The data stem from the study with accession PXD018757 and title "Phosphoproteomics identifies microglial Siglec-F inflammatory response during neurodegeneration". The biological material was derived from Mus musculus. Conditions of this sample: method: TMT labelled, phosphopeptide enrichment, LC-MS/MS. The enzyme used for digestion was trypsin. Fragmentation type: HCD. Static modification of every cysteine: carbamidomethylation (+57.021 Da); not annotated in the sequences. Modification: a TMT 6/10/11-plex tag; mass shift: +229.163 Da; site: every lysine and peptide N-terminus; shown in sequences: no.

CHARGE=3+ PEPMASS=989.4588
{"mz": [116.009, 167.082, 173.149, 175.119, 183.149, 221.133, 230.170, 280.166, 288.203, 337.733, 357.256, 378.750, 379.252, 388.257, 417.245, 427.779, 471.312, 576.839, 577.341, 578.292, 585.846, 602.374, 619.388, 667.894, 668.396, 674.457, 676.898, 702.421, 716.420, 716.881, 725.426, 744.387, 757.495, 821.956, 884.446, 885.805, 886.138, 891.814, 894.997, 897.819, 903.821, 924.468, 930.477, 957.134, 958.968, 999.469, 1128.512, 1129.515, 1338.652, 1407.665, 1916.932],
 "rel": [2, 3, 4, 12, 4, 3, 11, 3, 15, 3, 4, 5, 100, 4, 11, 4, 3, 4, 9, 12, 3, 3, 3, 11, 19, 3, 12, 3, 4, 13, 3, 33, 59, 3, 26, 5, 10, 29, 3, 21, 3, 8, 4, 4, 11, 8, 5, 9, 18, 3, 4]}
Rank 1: SKT[Phospho]PPSNLS[Phospho]PIEDAS[Phospho]PTEELR (95%)
Modifications: phosphorylation on T3, phosphorylation on S9 and phosphorylation on S15; Molecular formula: C112[13C]8H201N28[15N]2O50P3; Monoisotopic mass: 2965.3530 Da; Precursor mass error: +0.5 ppm; Backbone bonds with an ion: 5 of 20; Protein match: Protein bassoon (Bsn, O88737)
Fragment matches:
175.119 → y1
230.170 → whole tag
288.203 → y2
337.733 → b2++
379.252 → b3-H3PO4++
417.245 → y3
427.779 → b4-H3PO4++
576.839 → b7-H3PO4++
674.457 → b2
716.881 → b9-H3PO4++
744.387 → y6
757.495 → b3-H3PO4
821.956 → b11-H3PO4++
884.446 → y8-H3PO4
999.469 → y9-H3PO4
1128.512 → y10-H3PO4
1338.652 → y12-H3PO4